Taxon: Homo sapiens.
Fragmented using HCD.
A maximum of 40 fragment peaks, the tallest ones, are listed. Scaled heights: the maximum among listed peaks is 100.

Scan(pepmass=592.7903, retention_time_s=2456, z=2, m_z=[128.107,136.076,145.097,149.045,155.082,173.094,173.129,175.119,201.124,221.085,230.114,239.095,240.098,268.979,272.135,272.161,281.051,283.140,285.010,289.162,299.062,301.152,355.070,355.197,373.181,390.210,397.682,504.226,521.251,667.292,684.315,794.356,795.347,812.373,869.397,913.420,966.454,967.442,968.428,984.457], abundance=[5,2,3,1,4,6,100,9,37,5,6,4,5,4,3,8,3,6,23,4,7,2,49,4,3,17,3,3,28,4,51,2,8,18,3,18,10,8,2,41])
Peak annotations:
- 175.119: y1 +R
- 289.162: y2 +N
- 390.210: y3 +T
- 521.251: y4 +M
- 684.315: y5 +Y
- 812.373: y6 +Q
- 913.420: y7 +T
- 984.457: y8 +A
- 201.124: b2 +SI
- 272.161: b3 +A
- 272.135: y2-17
- 373.181: y3-17
- 504.226: y4-17
- 667.292: y5-17
- 794.356: y6-18
- 795.347: y6-17
- 397.682: y6-18^2
- 966.454: y8-18
- 355.197: b4-18
- 173.129: a2
- 145.097: AT-28 internal
- 155.082: AT-18 internal
- 173.094: AT internal
- 230.114: TQ internal
- 283.140: ATQ-18 internal
- 301.152: ATQ internal
- 136.076: immonium Y
Interpretation: SIATQYMTNR
Confidence in the match: 0.99
Modified residues: none
Mass error: +0.4 ppm
Matched intensity: 77%
Neutral mass: 1183.566 Da
Order taken from the database: S1-I2